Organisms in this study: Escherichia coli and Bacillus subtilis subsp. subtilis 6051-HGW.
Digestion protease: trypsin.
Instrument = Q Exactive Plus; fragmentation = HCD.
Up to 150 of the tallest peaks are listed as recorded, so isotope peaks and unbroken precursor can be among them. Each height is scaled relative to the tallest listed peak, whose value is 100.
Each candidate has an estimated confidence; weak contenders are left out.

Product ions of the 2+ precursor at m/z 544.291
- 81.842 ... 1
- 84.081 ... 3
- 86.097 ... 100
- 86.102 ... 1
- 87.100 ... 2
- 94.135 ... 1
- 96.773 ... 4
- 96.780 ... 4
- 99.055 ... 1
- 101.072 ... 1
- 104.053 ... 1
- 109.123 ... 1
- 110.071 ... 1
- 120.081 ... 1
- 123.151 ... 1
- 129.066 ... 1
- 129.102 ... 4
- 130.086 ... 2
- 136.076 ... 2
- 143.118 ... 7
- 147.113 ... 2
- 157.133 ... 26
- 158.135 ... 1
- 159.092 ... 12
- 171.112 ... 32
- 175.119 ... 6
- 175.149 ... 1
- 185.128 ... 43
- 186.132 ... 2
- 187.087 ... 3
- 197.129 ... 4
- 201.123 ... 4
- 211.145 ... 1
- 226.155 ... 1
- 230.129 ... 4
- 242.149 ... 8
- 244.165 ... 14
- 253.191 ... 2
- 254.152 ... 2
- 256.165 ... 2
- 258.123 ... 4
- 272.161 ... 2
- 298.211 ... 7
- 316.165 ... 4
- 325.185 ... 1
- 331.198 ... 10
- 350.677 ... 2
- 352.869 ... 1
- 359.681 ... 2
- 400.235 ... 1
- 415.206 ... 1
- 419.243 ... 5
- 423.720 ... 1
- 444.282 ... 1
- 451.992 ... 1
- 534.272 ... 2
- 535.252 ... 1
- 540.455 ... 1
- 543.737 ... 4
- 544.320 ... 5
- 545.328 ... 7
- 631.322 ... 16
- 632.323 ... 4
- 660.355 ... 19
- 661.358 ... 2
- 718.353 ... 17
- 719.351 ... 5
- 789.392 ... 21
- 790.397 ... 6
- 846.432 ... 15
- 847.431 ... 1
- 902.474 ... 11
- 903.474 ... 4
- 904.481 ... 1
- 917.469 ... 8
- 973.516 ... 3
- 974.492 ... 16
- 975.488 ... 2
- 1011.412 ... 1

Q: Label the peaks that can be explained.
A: immonium K-NH3 84.081 | immonium L/I 86.097 | immonium L/I M+1 87.100 | int(GA-CO) 101.072 | int(GA) 129.066 | y1-H2O 129.102 | y1-NH3 130.086 | a2 143.118 | y1 147.113 | immonium W 159.092 | b2 171.112 | int(LS) 201.123 | y2-H2O 226.155 | int(AW-CO) 230.129 | b3 242.149 | y2 244.165 | int(AW) 258.123 | y3 331.198 | y7-NH3 2+ 415.206 | y7 2+ 423.720 | y4 444.282 | y6 660.355 | y6 M+1 661.358 | y7 846.432 | y7 M+1 847.431 | y8 917.469 | y9 974.492 | y9 M+1 975.488

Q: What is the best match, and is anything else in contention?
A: LGAWDTLSPK
Assignment confidence: firm, 99%
Apparently also in the isolation window: IALASPDMIR/2 at m/z 543.80, with y1 175.119 | b2 185.128 | b3 298.211 | y3 419.243 | y4 534.272 | y5 631.322 | y6 718.353 | y7 789.392 | y8 902.474 | y9 973.516